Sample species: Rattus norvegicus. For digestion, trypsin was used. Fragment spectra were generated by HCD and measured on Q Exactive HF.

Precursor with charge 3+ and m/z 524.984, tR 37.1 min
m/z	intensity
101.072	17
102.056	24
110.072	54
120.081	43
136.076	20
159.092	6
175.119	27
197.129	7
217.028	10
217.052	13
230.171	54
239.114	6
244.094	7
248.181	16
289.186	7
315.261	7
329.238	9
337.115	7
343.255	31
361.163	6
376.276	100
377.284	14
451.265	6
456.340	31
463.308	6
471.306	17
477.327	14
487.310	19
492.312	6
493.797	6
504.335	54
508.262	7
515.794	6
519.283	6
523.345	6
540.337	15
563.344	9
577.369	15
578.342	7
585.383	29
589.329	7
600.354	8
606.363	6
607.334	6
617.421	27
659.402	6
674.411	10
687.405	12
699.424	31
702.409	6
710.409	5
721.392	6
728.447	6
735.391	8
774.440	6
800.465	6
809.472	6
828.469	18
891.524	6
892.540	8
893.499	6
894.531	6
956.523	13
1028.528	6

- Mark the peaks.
  376.276 is y1, 504.335 is y2, 617.421 is y3, 343.255 is b1, 456.340 is b2, 585.383 is b3, 699.424 is b4, 828.469 is b5, 956.523 is b6, 487.310 is y2-17, 728.447 is y4-17, 607.334 is y8-17^2, 315.261 is a1, 101.072 is imm. Q, 102.056 is imm. E, 230.171 is intact tag

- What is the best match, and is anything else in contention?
  (tmt)-LLENEQLQK(tmt)
Probability correct: 99%
Another precursor seems to contribute: (tmt)-VPNFPADETK(tmt)/3 at m/z 525.97, with 477.327 is y2, 540.337 is b3, 606.363 is y3, 687.405 is b4, 721.392 is y4